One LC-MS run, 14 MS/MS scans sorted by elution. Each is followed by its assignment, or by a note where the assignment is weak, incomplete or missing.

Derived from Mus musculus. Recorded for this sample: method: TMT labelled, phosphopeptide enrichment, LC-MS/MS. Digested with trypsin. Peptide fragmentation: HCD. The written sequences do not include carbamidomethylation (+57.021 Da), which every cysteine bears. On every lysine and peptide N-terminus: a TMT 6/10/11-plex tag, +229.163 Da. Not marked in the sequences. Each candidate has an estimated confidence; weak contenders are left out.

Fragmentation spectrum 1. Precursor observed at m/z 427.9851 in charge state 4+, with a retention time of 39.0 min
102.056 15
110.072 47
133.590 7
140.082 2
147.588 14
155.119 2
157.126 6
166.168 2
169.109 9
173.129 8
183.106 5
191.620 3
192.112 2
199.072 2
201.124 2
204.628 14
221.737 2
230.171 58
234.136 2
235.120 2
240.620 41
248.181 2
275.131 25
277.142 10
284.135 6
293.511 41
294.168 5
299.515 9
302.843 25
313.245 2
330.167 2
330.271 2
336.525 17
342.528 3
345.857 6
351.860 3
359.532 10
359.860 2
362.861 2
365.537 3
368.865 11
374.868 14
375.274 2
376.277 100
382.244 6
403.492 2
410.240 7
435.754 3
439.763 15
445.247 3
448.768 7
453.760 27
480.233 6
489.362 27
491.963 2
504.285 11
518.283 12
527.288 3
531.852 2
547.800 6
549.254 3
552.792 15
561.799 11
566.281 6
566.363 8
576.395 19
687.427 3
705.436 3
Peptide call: SDLEAQMESLK
Conf.: low
Not ruled out: none
Annotation: y1 at 376.28, y2 at 489.36, y3 at 576.40, y4 at 705.44, y4-H2O at 687.43, int ESL at 330.17, imm E at 102.06, cleaved tag at 230.17

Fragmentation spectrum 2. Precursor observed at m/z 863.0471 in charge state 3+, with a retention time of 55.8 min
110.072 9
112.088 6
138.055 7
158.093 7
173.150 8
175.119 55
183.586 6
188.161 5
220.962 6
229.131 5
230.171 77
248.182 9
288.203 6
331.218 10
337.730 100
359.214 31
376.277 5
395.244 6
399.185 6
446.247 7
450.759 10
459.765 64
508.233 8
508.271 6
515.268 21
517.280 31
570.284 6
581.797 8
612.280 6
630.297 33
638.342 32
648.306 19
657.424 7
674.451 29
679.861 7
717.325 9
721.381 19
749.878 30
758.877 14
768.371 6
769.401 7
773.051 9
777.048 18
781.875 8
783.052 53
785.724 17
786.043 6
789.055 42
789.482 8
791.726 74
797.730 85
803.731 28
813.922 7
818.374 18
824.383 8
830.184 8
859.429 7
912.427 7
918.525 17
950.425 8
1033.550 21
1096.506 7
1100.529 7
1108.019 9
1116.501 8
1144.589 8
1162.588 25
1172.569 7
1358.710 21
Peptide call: ESSDSTNT(+79.97)T(+79.97)IEDEDAKAR
Conf.: low
Not ruled out: ESSDS(+79.97)TNTT(+79.97)IEDEDAKAR (very low); ESSDST(+79.97)NTT(+79.97)IEDEDAKAR (very low)
Annotation (first sequence): y1 at 175.12, y4 at 674.45, y4++ at 337.73, y5 at 789.48, y5++ at 395.24, y6 at 918.53, y6++ at 459.77, y7 at 1033.55, y7++ at 517.28, y8 at 1162.59, y8++ at 581.80, y9++ at 638.34, b1 at 359.21, b2 at 446.25, b4 at 648.31, b7 at 950.43, y1-NH3 at 158.09, y2-NH3 at 229.13, y4-NH3 at 657.42, y6-H2O++ at 450.76, y7-H2O++ at 508.27, y8-H2O at 1144.59, y10-H3PO4 at 1358.71, y10-H3PO4++ at 679.86, b3-H2O at 515.27, b4-H2O at 630.30, b5-H2O at 717.33, b6-H2O at 818.37, a1 at 331.22, imm R-NH3 at 112.09, cleaved tag at 230.17

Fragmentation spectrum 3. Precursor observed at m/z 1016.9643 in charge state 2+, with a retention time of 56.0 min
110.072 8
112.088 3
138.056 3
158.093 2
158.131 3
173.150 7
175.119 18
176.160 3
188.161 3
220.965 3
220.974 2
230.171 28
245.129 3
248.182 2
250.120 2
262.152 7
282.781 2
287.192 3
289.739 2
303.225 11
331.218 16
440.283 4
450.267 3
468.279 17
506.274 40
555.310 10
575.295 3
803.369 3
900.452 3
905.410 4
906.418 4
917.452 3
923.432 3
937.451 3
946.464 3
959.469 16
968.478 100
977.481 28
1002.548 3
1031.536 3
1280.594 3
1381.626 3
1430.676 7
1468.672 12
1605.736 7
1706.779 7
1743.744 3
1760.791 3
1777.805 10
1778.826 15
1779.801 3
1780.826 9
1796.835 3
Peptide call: THSTSSSIGSGES(+79.97)PFSR
Conf.: fairly high
Not ruled out: none
Calculated mass: 2031.9102 Da
Precursor mass error: +1.9 ppm
Residues the ladder does not order: T4-S7, I8-S13, P14-F15
Annotation: y1 at 175.12, y2 at 262.15, y4 at 506.27, b1 at 331.22, b2 at 468.28, b3 at 555.31, b7 at 917.45, y1-NH3 at 158.09, y5-H3PO4 at 575.30, y9-H3PO4 at 905.41, b2-H2O at 450.27, a1 at 303.23, a2 at 440.28, imm H at 110.07, imm R-NH3 at 112.09, cleaved tag at 230.17, y9-H3PO4 isotope at 906.42

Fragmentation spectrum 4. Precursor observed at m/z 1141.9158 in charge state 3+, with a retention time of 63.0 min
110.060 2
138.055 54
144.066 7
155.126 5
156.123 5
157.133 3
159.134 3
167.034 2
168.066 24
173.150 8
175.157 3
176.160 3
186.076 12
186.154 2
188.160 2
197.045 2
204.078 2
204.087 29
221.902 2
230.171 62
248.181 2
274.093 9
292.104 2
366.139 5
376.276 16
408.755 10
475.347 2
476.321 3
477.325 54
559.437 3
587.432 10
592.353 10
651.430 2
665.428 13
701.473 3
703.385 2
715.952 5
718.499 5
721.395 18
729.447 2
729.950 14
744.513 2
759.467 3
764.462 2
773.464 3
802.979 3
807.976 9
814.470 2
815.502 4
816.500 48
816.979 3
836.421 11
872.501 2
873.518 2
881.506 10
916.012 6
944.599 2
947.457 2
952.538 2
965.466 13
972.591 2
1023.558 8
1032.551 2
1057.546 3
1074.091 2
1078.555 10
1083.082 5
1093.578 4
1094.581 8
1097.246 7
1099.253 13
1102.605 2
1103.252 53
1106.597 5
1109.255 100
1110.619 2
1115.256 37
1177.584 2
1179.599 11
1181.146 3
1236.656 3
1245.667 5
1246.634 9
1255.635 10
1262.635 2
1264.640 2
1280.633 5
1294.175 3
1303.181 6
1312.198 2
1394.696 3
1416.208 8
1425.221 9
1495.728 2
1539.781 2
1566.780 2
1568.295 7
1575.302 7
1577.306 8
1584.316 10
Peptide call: KNDGVKESS(+79.97)ESTNTTIEDEDTK
Conf.: very low
Not ruled out: KNDGVKESSES(+79.97)TNTTIEDEDTK (very low); KNDGVKES(+79.97)SESTNTTIEDEDTK (very low)
Annotation (first sequence): y1 at 376.28, y2 at 477.33, y3 at 592.35, y4 at 721.40, y5 at 836.42, y6 at 965.47, y7 at 1078.56, y8 at 1179.60, y10 at 1394.70, y11 at 1495.73, b1 at 587.43, b2 at 701.47, b3 at 816.50, b3++ at 408.76, b4 at 873.52, b5 at 972.59, b6++ at 665.43, b7++ at 729.95, b8++ at 773.46, y4-H2O at 703.39, y6-H2O at 947.46, y9-H2O at 1262.64, y17-H3PO4++ at 1177.58, y19-H3PO4++ at 1255.64, b8-H2O++ at 764.46, b9-H3PO4++ at 807.98, b10-H3PO4++ at 872.50, b11-H3PO4++ at 916.01, b13-H3PO4++ at 1023.56, b14-H3PO4++ at 1074.09, b16-H3PO4++ at 1181.15, b17-H3PO4++ at 1245.67, b18-H3PO4++ at 1303.18, b20-H3PO4++ at 1425.22, a1 at 559.44, a5 at 944.60, parent-H3PO4+++ at 1109.26, cleaved tag at 230.17

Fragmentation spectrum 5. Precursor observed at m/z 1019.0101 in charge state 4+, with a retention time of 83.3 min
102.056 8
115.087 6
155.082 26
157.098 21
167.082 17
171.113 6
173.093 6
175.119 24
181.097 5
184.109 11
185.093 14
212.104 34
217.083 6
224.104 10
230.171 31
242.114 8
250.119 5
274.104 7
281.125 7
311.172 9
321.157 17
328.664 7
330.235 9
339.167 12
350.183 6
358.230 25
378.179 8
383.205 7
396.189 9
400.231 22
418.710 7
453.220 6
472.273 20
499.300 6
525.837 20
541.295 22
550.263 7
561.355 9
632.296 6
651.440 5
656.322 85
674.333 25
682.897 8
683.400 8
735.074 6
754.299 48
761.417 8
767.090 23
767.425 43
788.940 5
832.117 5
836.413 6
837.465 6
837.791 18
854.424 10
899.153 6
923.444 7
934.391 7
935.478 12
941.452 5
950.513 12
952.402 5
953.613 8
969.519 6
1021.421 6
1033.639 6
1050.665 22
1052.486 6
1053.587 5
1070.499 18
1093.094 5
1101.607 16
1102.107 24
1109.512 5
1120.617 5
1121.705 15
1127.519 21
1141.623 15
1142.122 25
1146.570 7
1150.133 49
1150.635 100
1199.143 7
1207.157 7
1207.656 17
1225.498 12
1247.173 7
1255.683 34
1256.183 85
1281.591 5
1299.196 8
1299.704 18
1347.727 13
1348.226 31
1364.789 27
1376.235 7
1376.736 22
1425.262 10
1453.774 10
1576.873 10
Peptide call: QNS(+79.97)DPTSEGPGPSPNPPSWVRPDNEAPPKVPQR
Conf.: high
Not ruled out: none
Calculated mass: 4071.9846 Da
Precursor mass error: +6.6 ppm
Residues the ladder does not order: S3-D4, P5-T6, S7-G9, P17-R21, P22-D23, N24-E25, P28-K29, P31-Q32
Annotation: y1 at 175.12, y3 at 400.23, y4 at 499.30, y6 at 953.61, y7 at 1050.67, y7++ at 525.84, y8 at 1121.71, y8++ at 561.36, y10 at 1364.79, y10++ at 682.90, y12 at 1576.87, y12++ at 788.94, y17++ at 1101.61, y18++ at 1150.13, y18+++ at 767.09, y19++ at 1207.16, y20++ at 1255.68, y21++ at 1299.20, y22++ at 1347.73, y23++ at 1376.24, b1 at 358.23, b2 at 472.27, b4 at 754.30, b6 at 952.40, b9 at 1225.50, y3-NH3 at 383.21, y7-NH3 at 1033.64, y17-NH3++ at 1093.09, y18-NH3++ at 1141.62, y20-NH3++ at 1247.17, b3-H3PO4 at 541.30, b4-H3PO4 at 656.32, b6-H3PO4 at 854.42, b6-H2O at 934.39, b7-H3PO4 at 941.45, b7-H2O at 1021.42, b8-H3PO4 at 1070.50, b9-H3PO4 at 1127.52, b11-H3PO4 at 1281.59, a1 at 330.24, int GP at 155.08, int PS-CO at 157.10, int PS-H2O at 167.08, int PN-CO at 184.11, int PS at 185.09, int PN at 212.10, int SE at 217.08, int GPS-H2O at 224.10, int GPS at 242.11, int SEG at 274.10, int PGPS at 339.17, int PSPN at 396.19, int PGPSPN at 550.26, int PPKV at 651.44, imm E at 102.06, cleaved tag at 230.17, y10++ isotope at 683.40, y18+++ isotope at 767.43, y17++ isotope at 1102.11, y18-NH3++ isotope at 1142.12, y18++ isotope at 1150.64, y19++ isotope at 1207.66, y20++ isotope at 1256.18, y21++ isotope at 1299.70, y22++ isotope at 1348.23, y23++ isotope at 1376.74

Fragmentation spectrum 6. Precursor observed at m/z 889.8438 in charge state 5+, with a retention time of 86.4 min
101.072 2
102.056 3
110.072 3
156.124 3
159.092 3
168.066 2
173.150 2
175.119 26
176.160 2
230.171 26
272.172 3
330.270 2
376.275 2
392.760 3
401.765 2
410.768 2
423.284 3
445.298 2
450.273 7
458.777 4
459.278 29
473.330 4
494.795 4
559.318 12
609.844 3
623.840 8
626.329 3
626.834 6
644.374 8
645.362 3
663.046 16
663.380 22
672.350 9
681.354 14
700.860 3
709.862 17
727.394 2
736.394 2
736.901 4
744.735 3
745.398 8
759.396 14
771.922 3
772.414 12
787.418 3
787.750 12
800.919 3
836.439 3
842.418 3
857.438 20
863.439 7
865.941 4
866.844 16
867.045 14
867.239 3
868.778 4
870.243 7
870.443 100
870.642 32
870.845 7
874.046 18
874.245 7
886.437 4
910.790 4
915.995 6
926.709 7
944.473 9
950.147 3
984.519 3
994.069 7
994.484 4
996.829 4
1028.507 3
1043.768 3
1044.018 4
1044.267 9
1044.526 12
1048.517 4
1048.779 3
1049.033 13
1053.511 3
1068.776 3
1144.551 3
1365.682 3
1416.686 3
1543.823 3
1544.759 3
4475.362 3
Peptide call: QKSDAEEDGVT(+79.97)GSQDEEDSKPKAEEDEILNR
Conf.: medium
Not ruled out: QKSDAEEDGVTGS(+79.97)QDEEDSKPKAEEDEILNR (very low)
Annotation (first sequence): y1 at 175.12, y5 at 644.37, y6 at 759.40, y11++ at 771.92, y13++ at 994.07, y13+++ at 663.05, y16+++ at 787.42, b3++ at 401.77, b4++ at 459.28, b5++ at 494.80, b6++ at 559.32, b7++ at 623.84, b8++ at 681.35, b9++ at 709.86, y20-NH3++ at 1365.68, b3-H2O++ at 392.76, b4-H2O++ at 450.27, b8-H2O++ at 672.35, b9-H2O++ at 700.86, b11-H3PO4++ at 800.92, b15-H3PO4++ at 994.48, parent-H3PO4^5 at 870.24, parent-NH3^5 at 886.44, int KS at 445.30, imm Q at 101.07, imm E at 102.06, cleaved tag at 230.17, y13+++ isotope at 663.38

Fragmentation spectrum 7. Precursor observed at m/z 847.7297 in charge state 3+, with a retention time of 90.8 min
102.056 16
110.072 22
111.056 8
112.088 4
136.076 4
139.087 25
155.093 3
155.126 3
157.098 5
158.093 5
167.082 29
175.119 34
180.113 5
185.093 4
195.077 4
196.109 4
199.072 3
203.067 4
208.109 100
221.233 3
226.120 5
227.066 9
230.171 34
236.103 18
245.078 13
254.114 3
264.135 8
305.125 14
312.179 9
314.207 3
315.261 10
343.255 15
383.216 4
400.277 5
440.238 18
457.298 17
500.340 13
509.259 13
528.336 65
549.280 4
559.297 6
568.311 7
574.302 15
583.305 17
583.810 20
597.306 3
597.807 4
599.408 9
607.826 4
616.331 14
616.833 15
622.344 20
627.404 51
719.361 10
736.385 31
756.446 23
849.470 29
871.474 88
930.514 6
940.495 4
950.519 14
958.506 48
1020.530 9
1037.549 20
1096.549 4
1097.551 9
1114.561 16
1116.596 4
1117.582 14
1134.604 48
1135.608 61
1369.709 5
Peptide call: LGGAVEDSSS(+79.97)PPSTLNLS(+79.97)GAHR
Conf.: fairly high
Not ruled out: LGGAVEDSS(+79.97)SPPSTLNLS(+79.97)GAHR (very low)
Calculated mass: 2540.1512 Da
Precursor mass error: +6.3 ppm
Residues the ladder does not order: S9-S18
Annotation (first sequence): y1 at 175.12, y2 at 312.18, y3 at 383.22, y4 at 440.24, b1 at 343.26, b2 at 400.28, b3 at 457.30, b4 at 528.34, b5 at 627.40, b6 at 756.45, b7 at 871.47, b8 at 958.51, y1-NH3 at 158.09, y5-H3PO4 at 509.26, y6-H3PO4 at 622.34, y7-H3PO4 at 736.39, y8-H3PO4 at 849.47, y9-H3PO4 at 950.52, y10-H3PO4 at 1037.55, y11-H3PO4 at 1134.60, y12-H3PO4++ at 616.33, b8-H2O at 940.50, b10-H3PO4 at 1114.56, a1 at 315.26, a4 at 500.34, a5 at 599.41, a8 at 930.51, int PS-CO at 157.10, int PS-H2O at 167.08, int PS at 185.09, int DS at 203.07, int ED-H2O at 227.07, int ED at 245.08, imm E at 102.06, imm H at 110.07, imm R-NH3 at 112.09, cleaved tag at 230.17, y12-H3PO4++ isotope at 616.83, y11-H3PO4 isotope at 1135.61

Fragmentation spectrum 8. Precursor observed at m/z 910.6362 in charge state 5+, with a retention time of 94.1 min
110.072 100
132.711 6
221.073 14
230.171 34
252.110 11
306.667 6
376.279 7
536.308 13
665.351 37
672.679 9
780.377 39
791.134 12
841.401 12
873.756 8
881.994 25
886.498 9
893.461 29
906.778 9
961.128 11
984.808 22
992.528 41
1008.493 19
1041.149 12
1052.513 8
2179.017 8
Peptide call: TQSIYDDKNHRES(+79.97)NSNQCVYAAHNSVVIDECK
Conf.: very low
Not ruled out: TQSIYDDKNHRESNS(+79.97)NQCVYAAHNSVVIDECK (very low); TQSIYDDKNHRESNSNQCVYAAHNS(+79.97)VVIDECK (very low); T(+79.97)QSIYDDKNHRESNSNQCVYAAHNSVVIDECK (very low)
Annotation (first sequence): y1 at 376.28, y2 at 536.31, y3 at 665.35, y4 at 780.38, y5 at 893.46, y6 at 992.53, b7 at 1052.51, int NH at 252.11, imm H at 110.07, cleaved tag at 230.17

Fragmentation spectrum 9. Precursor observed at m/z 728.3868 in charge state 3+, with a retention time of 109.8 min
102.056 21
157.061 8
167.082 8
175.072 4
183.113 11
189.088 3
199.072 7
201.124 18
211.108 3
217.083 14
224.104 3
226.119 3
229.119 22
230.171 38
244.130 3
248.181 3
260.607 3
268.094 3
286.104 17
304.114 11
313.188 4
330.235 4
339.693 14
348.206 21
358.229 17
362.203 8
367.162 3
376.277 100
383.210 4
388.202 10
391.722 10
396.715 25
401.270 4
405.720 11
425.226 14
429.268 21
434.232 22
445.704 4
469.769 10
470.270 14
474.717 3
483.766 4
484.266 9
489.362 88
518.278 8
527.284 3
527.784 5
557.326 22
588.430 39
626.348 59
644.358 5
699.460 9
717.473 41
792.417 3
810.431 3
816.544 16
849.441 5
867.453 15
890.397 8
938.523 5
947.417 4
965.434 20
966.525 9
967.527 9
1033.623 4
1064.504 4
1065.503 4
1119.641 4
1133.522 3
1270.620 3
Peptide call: QAQS(+79.97)PSGVSSEVEVLK
Conf.: high
Not ruled out: none
Calculated mass: 2182.1288 Da
Precursor mass error: +4.5 ppm
Residues the ladder does not order: S4-G7, S9-E11
Annotation: y1 at 376.28, y2 at 489.36, y3 at 588.43, y4 at 717.47, y5 at 816.54, y8 at 1119.64, b1 at 358.23, b2 at 429.27, b3 at 557.33, b7 at 965.43, b8 at 1064.50, y4-H2O at 699.46, b4-H3PO4 at 626.35, b6-H3PO4 at 810.43, b6-H2O at 890.40, b7-H3PO4 at 867.45, b7-H2O at 947.42, b8-H3PO4 at 966.53, b9-H2O at 1133.52, a1 at 330.24, a2 at 401.27, int SS-H2O at 157.06, int SS at 175.07, int SE-CO at 189.09, int SE-H2O at 199.07, int EV-CO at 201.12, int EV-H2O at 211.11, int SE at 217.08, int SGV-H2O at 226.12, int EV at 229.12, int SGV at 244.13, int SSE-H2O at 286.10, int SSE at 304.11, imm E at 102.06, cleaved tag at 230.17, b8-H3PO4 isotope at 967.53, b8 isotope at 1065.50

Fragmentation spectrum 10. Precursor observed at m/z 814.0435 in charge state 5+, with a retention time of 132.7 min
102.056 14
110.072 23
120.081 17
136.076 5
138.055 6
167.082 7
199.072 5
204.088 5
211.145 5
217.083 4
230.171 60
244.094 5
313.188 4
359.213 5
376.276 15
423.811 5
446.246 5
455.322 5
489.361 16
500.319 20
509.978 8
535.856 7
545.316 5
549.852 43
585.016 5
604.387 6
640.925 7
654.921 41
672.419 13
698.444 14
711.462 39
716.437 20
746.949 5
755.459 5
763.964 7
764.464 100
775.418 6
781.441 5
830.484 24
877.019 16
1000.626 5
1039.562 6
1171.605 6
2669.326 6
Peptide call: ESVPKVPLLFS(+79.97)DEEDSEVPSGVKPEDLK
Conf.: fairly high
Not ruled out: ESVPKVPLLFSDEEDS(+79.97)EVPSGVKPEDLK (very low)
Calculated mass: 4065.1622 Da
Precursor mass error: +4.6 ppm
Residues the ladder does not order: P4-K5, P7-L8, F10-V18, P19-S20, G21-K23, P24-E25
Annotation (first sequence): y1 at 376.28, y2 at 489.36, y3 at 604.39, y5 at 830.48, y8++ at 672.42, y10++ at 764.46, y10+++ at 509.98, b1 at 359.21, b2 at 446.25, b3 at 545.32, b5++ at 500.32, b6++ at 549.85, b8++ at 654.92, b9++ at 711.46, y10-H2O++ at 755.46, b12-H3PO4++ at 877.02, b17-H3PO4++ at 1171.61, int SE-H2O at 199.07, int PL at 211.15, int SE at 217.08, int PK at 455.32, int PSGVK at 698.44, imm E at 102.06, imm F at 120.08, cleaved tag at 230.17

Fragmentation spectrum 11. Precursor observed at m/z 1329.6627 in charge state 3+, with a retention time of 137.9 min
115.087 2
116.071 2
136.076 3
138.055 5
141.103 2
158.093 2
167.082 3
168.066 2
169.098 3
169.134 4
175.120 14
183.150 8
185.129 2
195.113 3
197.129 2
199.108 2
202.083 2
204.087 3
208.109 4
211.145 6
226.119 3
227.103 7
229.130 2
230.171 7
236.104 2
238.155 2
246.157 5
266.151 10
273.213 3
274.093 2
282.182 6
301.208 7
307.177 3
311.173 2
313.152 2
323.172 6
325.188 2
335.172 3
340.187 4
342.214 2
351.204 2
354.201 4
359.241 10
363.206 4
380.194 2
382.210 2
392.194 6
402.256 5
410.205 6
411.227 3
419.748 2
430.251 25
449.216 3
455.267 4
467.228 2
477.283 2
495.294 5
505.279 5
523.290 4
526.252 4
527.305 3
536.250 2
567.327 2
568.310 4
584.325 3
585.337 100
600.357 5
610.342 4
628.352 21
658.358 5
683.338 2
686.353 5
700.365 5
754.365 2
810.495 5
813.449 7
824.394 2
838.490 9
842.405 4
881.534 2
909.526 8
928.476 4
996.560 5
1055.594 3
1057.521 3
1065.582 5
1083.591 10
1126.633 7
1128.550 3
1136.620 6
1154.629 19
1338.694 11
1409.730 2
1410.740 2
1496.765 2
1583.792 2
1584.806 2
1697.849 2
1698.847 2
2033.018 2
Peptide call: AEPTPLASSAPPAGSLYSS(+79.97)PVNSSAPLAEDIDPELAR
Conf.: low
Not ruled out: AEPTPLASSAPPAGSLYS(+79.97)SPVNSSAPLAEDIDPELAR (very low); AEPTPLASSAPPAGS(+79.97)LYSSPVNSSAPLAEDIDPELAR (very low); AEPTPLASSAPPAGSLY(+79.97)SSPVNSSAPLAEDIDPELAR (very low)
Annotation (first sequence): y1 at 175.12, y2 at 246.16, y3 at 359.24, y5 at 585.34, y6 at 700.37, y7 at 813.45, y8 at 928.48, y9 at 1057.52, y10 at 1128.55, y12 at 1338.69, y13 at 1409.73, y14 at 1496.77, y15 at 1583.79, y16 at 1697.85, b1 at 301.21, b2 at 430.25, b3 at 527.31, b4 at 628.35, b6 at 838.49, b7 at 909.53, b8 at 996.56, b9 at 1083.59, b10 at 1154.63, y1-NH3 at 158.09, y2-NH3 at 229.13, y3-NH3 at 342.21, y5-H2O at 567.33, y5-NH3 at 568.31, y6-NH3 at 683.34, b4-H2O at 610.34, b9-H2O at 1065.58, b10-H2O at 1136.62, a1 at 273.21, a2 at 402.26, a4 at 600.36, a6 at 810.50, a7 at 881.53, a9 at 1055.59, a10 at 1126.63, int AP-CO at 141.10, int AP at 169.10, int PV-CO at 169.13, int PL-CO at 183.15, int LA at 185.13, int PP at 195.11, int PV at 197.13, int PT at 199.11, int NS at 202.08, int PL at 211.15, int PAG at 226.12, int EP at 227.10, int APP at 266.15, int PLA at 282.18, int PVN at 311.17, int PAGS at 313.15, int PPAG at 323.17, int PEL at 340.19, int PPAGS at 410.21, int PLAE at 411.23, int PPAGSL at 523.29, int PLAED at 526.25, imm Y at 136.08, cleaved tag at 230.17, y13 isotope at 1410.74, y15 isotope at 1584.81, y16 isotope at 1698.85

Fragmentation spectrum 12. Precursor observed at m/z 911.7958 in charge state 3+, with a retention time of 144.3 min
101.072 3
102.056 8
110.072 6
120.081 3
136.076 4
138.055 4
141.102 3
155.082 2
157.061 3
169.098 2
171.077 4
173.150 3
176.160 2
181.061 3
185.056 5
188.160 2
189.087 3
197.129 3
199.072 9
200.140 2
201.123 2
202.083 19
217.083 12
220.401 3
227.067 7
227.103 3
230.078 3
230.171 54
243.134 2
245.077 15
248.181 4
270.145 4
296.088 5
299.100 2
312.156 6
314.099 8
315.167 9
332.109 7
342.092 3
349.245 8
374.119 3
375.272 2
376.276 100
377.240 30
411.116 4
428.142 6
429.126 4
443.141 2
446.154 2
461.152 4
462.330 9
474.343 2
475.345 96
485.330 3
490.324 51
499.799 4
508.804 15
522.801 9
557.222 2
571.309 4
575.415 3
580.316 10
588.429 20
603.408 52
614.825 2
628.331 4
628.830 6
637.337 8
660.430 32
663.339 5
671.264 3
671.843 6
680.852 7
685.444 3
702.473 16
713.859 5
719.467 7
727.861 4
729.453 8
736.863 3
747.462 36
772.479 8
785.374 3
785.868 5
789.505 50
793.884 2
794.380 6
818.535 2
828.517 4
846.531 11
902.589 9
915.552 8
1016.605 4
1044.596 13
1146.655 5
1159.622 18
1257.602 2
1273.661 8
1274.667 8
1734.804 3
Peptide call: FIIGSVS(+79.97)EDNSEDEISNLVK
Conf.: high
Not ruled out: none
Calculated mass: 2732.3563 Da
Precursor mass error: +3.4 ppm
Residues the ladder does not order: S7-D9, N10-E12, D13-E14
Annotation: y1 at 376.28, y2 at 475.35, y3 at 588.43, y4 at 702.47, y5 at 789.51, y6 at 902.59, y8 at 1146.66, b1 at 377.24, b2 at 490.32, b3 at 603.41, b4 at 660.43, b5 at 747.46, b6 at 846.53, b9 at 1257.60, y4-NH3 at 685.44, y5-NH3 at 772.48, b5-H2O at 729.45, b6-H2O at 828.52, b7-H3PO4 at 915.55, b8-H3PO4 at 1044.60, b9-H3PO4 at 1159.62, b10-H3PO4 at 1273.66, a1 at 349.25, a2 at 462.33, a3 at 575.42, a5 at 719.47, a6 at 818.54, int SE-CO at 189.09, int SE-H2O at 199.07, int IS at 201.12, int NS at 202.08, int SE at 217.08, int ED-H2O at 227.07, int DN at 230.08, int EI at 243.13, int ED at 245.08, int SED-H2O at 314.10, int ISN at 315.17, int SED at 332.11, int EDE at 374.12, int EDNS at 446.15, int SEDE at 461.15, imm E at 102.06, imm F at 120.08, cleaved tag at 230.17, b10-H3PO4 isotope at 1274.67

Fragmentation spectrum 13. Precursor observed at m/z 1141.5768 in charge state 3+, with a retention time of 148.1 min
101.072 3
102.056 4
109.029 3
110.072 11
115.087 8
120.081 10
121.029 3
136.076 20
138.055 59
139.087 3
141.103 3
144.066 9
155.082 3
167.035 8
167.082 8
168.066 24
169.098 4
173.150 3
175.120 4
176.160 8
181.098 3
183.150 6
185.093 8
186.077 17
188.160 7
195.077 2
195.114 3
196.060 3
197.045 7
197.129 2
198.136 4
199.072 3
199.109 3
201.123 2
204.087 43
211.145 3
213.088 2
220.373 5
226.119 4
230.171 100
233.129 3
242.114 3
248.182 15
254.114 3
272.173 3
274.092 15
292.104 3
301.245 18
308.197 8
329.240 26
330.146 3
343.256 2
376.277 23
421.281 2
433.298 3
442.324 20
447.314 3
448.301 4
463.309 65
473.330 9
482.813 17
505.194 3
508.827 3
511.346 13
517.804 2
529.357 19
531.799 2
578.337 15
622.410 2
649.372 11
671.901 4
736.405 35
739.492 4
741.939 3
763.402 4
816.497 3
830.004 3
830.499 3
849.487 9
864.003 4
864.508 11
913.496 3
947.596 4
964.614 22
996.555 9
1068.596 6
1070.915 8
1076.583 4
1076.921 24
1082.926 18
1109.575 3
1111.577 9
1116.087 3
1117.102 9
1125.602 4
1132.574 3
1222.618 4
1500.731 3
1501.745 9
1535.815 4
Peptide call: VLSPLRS(+79.97)PPLLGSES(+79.97)PYEDFLSADSK
Conf.: medium
Not ruled out: VLSPLRS(+79.97)PPLLGS(+79.97)ESPYEDFLSADSK (very low)
Annotation (first sequence): y1 at 376.28, y2 at 463.31, y3 at 578.34, y4 at 649.37, y5 at 736.41, y6 at 849.49, y7 at 996.56, y8 at 1111.58, y11 at 1500.73, b1 at 329.24, b2 at 442.32, b3 at 529.36, b5 at 739.49, b6++ at 448.30, b7++ at 531.80, b11++ at 741.94, y9-H2O at 1222.62, b3-H2O at 511.35, b7-H3PO4 at 964.61, b7-H3PO4++ at 482.81, a1 at 301.25, int PPL at 308.20, int PPLL at 421.28, int PYED at 505.19, imm E at 102.06, imm F at 120.08, imm Y at 136.08, cleaved tag at 230.17

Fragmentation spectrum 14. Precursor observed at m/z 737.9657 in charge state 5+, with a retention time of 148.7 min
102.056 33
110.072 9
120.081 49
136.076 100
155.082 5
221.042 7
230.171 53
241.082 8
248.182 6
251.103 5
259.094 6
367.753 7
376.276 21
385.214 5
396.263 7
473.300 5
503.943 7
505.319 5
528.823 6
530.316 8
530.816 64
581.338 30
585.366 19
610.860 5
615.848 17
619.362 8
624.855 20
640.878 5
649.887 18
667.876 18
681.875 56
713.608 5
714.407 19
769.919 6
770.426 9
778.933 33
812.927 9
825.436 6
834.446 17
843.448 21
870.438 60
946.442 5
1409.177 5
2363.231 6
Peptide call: FKGPGDTSNFDDYEEEEIRVS(+79.97)INEK
Conf.: high
Not ruled out: none
Calculated mass: 3684.7805 Da
Precursor mass error: +3.1 ppm
Residues the ladder does not order: F1-K2, P4-G5, F10-D11, Y13-I22
Annotation: y1 at 376.28, y2 at 505.32, y3 at 619.36, b2++ at 367.75, b3++ at 396.26, b5++ at 473.30, b6++ at 530.82, b7++ at 581.34, b8++ at 624.86, b9++ at 681.88, b11++ at 812.93, b12++ at 870.44, y7-H3PO4++ at 528.82, y8-H3PO4++ at 585.37, y9-H3PO4++ at 649.89, y10-H3PO4++ at 714.41, y11-H3PO4++ at 778.93, y12-H3PO4++ at 843.45, b8-H2O++ at 615.85, int GP at 155.08, int EE-H2O at 241.08, int EE at 259.09, imm E at 102.06, imm F at 120.08, imm Y at 136.08, cleaved tag at 230.17